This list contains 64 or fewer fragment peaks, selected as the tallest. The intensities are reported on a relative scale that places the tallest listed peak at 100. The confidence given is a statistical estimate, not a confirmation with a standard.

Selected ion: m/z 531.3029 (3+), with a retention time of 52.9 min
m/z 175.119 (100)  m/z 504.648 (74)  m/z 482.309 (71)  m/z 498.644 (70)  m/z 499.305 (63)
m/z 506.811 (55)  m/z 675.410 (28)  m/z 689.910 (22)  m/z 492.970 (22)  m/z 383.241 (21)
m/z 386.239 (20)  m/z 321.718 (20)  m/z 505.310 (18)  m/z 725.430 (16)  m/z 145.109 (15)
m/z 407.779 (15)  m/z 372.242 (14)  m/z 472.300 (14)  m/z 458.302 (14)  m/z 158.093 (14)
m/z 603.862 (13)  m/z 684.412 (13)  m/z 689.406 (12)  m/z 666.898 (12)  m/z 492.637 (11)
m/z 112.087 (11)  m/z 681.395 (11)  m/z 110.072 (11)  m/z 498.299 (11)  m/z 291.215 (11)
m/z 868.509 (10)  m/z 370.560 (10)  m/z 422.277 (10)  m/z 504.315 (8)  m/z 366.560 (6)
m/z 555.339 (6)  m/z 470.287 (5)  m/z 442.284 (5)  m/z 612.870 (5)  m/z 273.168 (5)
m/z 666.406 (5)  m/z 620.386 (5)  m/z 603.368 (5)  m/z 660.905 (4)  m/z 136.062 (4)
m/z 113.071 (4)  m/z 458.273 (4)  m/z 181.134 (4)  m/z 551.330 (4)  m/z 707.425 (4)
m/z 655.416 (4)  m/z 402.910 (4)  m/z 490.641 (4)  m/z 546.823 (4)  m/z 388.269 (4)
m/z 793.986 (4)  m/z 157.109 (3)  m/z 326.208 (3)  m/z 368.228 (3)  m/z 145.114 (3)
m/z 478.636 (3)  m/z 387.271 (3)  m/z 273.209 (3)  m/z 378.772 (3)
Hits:
  [iTRAQ4plex]-QIK[iTRAQ4plex]RES[Phospho]PPIR	99%
Calculated monoisotopic mass: 1590.8851 Da
Mass error: +1.1 ppm
Matched intensity: 41%
Cleavages seen: 5 of 9
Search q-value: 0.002
Source protein: Nuclear receptor corepressor 1 (Ncor1, Q60974)
Location: 1328-1337
Protein's organism: Mus musculus
Observed mass: 1590.887 Da
Order not fixed by the main ion series: I2-R4, P7-I9
Annotation:
m/z 175.119 (100)(y1)  m/z 504.648 (74)(unassigned)  m/z 482.309 (71)(y4)  m/z 498.644 (70)(precursor-98(3+))  m/z 499.305 (63)(unassigned)
m/z 506.811 (55)(b6-98(2+))  m/z 675.410 (28)(unassigned)  m/z 689.910 (22)(unassigned)  m/z 492.970 (22)(unassigned)  m/z 383.241 (21)(unassigned)
m/z 386.239 (20)(unassigned)  m/z 321.718 (20)(unassigned)  m/z 505.310 (18)(unassigned)  m/z 725.430 (16)(unassigned)  m/z 145.109 (15)(tag ion)
m/z 407.779 (15)(b4(2+))  m/z 372.242 (14)(unassigned)  m/z 472.300 (14)(b5(2+))  m/z 458.302 (14)(unassigned)  m/z 158.093 (14)(y1-17)
m/z 603.862 (13)(b8-98(2+))  m/z 684.412 (13)(unassigned)  m/z 689.406 (12)(unassigned)  m/z 666.898 (12)(unassigned)  m/z 492.637 (11)(unassigned)
m/z 112.087 (11)(R-17 immonium)  m/z 681.395 (11)(unassigned)  m/z 110.072 (11)(unassigned)  m/z 498.299 (11)(unassigned)  m/z 291.215 (11)(unassigned)
m/z 868.509 (10)(unassigned)  m/z 370.560 (10)(unassigned)  m/z 422.277 (10)(unassigned)  m/z 504.315 (8)(unassigned)  m/z 366.560 (6)(unassigned)
m/z 555.339 (6)(b7-98(2+))  m/z 470.287 (5)(unassigned)  m/z 442.284 (5)(unassigned)  m/z 612.870 (5)(unassigned)  m/z 273.168 (5)(b1)
m/z 666.406 (5)(unassigned)  m/z 620.386 (5)(unassigned)  m/z 603.368 (5)(unassigned)  m/z 660.905 (4)(unassigned)  m/z 136.062 (4)(unassigned)
m/z 113.071 (4)(unassigned)  m/z 458.273 (4)(unassigned)  m/z 181.134 (4)(unassigned)  m/z 551.330 (4)(y5-98)  m/z 707.425 (4)(unassigned)
m/z 655.416 (4)(unassigned)  m/z 402.910 (4)(unassigned)  m/z 490.641 (4)(unassigned)  m/z 546.823 (4)(unassigned)  m/z 388.269 (4)(unassigned)
m/z 793.986 (4)(unassigned)  m/z 157.109 (3)(y1-18)  m/z 326.208 (3)(unassigned)  m/z 368.228 (3)(y3-17)  m/z 145.114 (3)(unassigned)
m/z 478.636 (3)(unassigned)  m/z 387.271 (3)(unassigned)  m/z 273.209 (3)(unassigned)  m/z 378.772 (3)(unassigned)

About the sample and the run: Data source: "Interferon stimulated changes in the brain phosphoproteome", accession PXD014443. Sample organism: Mus musculus. Sample details: material: primary astrocytes; extract: singly phosphorylated peptides; fraction: 2. Peptides were generated by digestion with trypsin. Which instrument? Q Exactive.